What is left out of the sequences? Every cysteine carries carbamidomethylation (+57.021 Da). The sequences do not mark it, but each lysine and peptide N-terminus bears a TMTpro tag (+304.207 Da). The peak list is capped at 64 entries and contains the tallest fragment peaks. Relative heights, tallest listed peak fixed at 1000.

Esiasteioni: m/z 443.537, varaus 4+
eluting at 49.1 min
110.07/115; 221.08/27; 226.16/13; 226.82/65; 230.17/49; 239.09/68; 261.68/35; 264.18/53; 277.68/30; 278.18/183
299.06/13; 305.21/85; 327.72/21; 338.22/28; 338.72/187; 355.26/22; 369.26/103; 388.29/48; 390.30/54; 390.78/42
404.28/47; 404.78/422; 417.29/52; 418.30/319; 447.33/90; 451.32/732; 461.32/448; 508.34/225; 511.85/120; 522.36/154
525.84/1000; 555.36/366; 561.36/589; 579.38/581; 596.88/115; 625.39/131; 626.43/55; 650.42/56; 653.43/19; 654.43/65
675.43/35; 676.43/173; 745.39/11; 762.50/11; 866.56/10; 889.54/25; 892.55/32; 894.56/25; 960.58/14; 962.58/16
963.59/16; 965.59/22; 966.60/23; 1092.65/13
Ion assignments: 451.32 y1 +K, 226.16 y1++, 522.36 y2 +A, 261.68 y2++, 579.38 y3 +G, 650.42 y4 +A, 369.26 b1++ +K, 404.78 b2++ +A, 461.32 b3++ +L, 525.84 b4++ +E, 561.36 b5++ +A, 596.88 b6++ +A, 625.39 b7++ +G, 305.21 whole tag
Plausible peptides:
* KALEAAGAK - 99%
PTMs: only the fixed ones | Molecular formula: C61[13C]21H142N14[15N]6O21 | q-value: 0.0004 | Neutral mass: 1770.119 Da

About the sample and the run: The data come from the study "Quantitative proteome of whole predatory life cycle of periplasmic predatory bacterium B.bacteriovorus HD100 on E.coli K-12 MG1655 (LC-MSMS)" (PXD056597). Species: Bdellovibrio bacteriovorus HD100. Experimental condition: strain: HD100 and K-12 MG1655; material: cell pellet; genotype: wild type; medium: Ca/HEPES buffer. Protease used: trypsin. Mass spectrometer used: Orbitrap Fusion Lumos.